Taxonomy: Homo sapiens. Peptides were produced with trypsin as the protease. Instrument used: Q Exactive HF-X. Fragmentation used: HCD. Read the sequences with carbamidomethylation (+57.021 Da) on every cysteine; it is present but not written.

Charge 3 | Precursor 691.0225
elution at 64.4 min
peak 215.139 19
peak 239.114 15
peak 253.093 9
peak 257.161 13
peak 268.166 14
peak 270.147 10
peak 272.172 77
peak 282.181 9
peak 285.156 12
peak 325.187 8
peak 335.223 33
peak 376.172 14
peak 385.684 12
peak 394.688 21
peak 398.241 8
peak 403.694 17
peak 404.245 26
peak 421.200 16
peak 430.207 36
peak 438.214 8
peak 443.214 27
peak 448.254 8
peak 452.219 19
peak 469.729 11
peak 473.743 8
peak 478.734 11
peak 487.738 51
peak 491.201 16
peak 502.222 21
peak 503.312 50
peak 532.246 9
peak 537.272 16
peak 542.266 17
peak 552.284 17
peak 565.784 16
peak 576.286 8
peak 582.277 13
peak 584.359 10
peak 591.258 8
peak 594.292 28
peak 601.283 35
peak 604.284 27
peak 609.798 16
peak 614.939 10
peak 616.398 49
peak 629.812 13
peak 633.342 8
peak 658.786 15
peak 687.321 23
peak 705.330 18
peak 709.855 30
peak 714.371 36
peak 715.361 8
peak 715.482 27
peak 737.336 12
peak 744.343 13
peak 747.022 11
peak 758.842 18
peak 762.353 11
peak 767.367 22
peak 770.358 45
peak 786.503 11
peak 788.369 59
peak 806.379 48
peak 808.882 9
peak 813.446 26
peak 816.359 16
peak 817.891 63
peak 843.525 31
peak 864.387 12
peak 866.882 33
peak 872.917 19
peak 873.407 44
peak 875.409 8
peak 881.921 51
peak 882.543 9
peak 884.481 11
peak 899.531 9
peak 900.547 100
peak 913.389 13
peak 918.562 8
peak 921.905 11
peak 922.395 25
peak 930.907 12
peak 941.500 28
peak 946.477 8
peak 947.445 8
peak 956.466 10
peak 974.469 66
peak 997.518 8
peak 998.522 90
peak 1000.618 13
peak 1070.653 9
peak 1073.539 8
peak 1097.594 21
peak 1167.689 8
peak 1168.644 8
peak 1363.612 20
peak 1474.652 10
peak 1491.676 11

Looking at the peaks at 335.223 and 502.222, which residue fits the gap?
A residue mass of 166.998, that of serine (S) with phosphorylation, matches the observed gap of 166.999.

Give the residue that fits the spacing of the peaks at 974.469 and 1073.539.
With a residue mass of 99.068, valine (V) matches the gap of 99.070.

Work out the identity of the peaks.
y3 (335.22) | y4 (502.22) | y6 (714.37) | y7 (813.45) | y8 (884.48) | y9 (941.50) | y10 (998.52) | y11 (1097.59) | y13(2+) (633.34) | b2 (239.11) | b3 (376.17) | b4 (491.20) | b5 (604.28) | b6 (705.33) | b7 (806.38) | b7(2+) (403.69) | b8(2+) (452.22) | b9 (974.47) | b9(2+) (487.74) | b10 (1073.54) | b10(2+) (537.27) | b11(2+) (565.78) | b12(2+) (594.29) | b13(2+) (629.81) | y4-H3PO4 (404.25) | y5-H3PO4 (503.31) | y6-H3PO4 (616.40) | y8-H3PO4 (786.50) | y9-H3PO4 (843.53) | y10-H3PO4 (900.55) | y12-H3PO4 (1070.65) | y13-H3PO4(2+) (584.36) | b6-H2O (687.32) | b7-H2O (788.37) | b7-H2O(2+) (394.69) | b8-H2O(2+) (443.21) | b9-H2O (956.47) | b9-H2O(2+) (478.73) | a5 (576.29) | a9 (946.48) | internal LT (215.14) | internal HD (253.09) | internal PAV (268.17) | internal TPA (270.15) | internal AVGG (285.16) | internal PAVG (325.19)

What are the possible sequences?
- THHDLTTPAVGGAVLVS(+79.97)PSK(+4.03) (95%)

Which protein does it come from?
Nuclear protein MDM1 (MDM1, Q8TC05), residues 527 to 546.

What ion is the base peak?
Ion: y10-H3PO4. m/z: 900.547. Corresponds to the last 10 residues (GGAVLVSPSK), charge 1+ after loss of phosphoric acid.

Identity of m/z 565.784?
The peak at m/z 565.784 comes from b11(2+), that is, the first 11 residues (THHDLTTPAVG), charge 2+.